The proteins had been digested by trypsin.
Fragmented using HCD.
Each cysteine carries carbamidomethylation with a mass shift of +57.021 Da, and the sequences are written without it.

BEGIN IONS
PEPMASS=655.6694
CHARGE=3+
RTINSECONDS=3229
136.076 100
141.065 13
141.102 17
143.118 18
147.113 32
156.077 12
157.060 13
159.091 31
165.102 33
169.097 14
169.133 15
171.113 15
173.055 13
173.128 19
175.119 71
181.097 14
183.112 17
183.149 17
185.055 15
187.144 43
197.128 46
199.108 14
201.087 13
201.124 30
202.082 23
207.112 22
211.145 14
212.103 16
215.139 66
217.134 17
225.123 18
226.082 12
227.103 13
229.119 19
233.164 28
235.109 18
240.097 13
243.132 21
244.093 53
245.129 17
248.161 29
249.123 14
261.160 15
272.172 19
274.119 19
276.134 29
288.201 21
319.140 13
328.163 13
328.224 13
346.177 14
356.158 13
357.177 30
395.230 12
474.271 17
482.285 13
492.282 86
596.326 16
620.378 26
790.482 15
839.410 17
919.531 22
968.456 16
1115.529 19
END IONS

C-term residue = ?
That is lysine (K).

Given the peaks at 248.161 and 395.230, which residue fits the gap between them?
A residue mass of 147.068, that of phenylalanine (F), matches the observed gap of 147.069.

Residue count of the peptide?
A total of 17 residues.

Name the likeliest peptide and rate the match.
GDFQELDQIEAVKPFTK - 0.99

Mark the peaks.
y1 147.11, y2 248.16, y3 395.23, y4 492.28, y5 620.38, y7 790.48, y8 919.53, b2 173.06, y4-H2O 474.27

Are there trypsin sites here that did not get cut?
Zero missed sites.